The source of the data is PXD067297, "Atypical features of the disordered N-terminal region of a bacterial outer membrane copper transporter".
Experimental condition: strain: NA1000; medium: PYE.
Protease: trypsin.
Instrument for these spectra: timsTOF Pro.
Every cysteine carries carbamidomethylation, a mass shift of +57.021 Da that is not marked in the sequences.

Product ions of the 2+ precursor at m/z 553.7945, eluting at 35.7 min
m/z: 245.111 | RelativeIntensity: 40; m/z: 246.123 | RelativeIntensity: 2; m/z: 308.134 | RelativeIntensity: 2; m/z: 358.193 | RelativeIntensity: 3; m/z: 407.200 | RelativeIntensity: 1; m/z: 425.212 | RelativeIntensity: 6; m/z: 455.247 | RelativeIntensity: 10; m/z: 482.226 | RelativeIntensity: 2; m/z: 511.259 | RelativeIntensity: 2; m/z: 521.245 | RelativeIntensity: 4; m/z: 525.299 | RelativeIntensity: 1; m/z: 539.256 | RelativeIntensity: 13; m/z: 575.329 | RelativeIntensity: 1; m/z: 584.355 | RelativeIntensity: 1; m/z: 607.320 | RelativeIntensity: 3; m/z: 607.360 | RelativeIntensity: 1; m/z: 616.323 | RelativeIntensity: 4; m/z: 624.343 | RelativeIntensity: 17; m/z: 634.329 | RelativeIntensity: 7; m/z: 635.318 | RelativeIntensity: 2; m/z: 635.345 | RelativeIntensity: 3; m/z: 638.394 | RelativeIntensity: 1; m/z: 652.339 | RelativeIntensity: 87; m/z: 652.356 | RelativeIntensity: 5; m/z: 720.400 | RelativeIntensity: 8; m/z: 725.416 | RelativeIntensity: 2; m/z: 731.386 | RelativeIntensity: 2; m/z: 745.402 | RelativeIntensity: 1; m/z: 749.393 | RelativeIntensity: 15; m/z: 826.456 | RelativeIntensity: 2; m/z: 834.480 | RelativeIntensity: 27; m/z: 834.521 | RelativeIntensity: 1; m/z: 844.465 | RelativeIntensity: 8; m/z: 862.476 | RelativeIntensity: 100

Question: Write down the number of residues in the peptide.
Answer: It contains 11 residues.

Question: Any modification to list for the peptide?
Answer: No modifications to list.

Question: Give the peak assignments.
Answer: {"245.111": "y2 +PE", "358.193": "y3 +L", "455.247": "y4 +P", "425.212": "b4", "482.226": "b5 +G", "539.256": "b6 +G", "652.339": "b7 +L", "749.393": "b8 +P", "862.476": "b9 +L", "308.134": "b3-H2O", "407.200": "b4-H2O", "521.245": "b6-H2O", "634.329": "b7-H2O", "731.386": "b8-H2O", "844.465": "b9-H2O", "511.259": "a6", "624.343": "a7", "834.480": "a9"}

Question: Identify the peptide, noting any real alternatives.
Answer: HSTVGGLPLPE
Probability correct: 0.99
Not ruled out: none

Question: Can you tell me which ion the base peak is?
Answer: m/z 862.476 is labelled b9, which refers to the first 9 residues (HSTVGGLPL), charge 1+.

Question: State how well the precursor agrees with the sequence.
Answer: The m/z calculates to 553.7957, so the error is -2.1 ppm.

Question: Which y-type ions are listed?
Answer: y2, y3 and y4.

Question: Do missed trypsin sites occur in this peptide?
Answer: None were missed.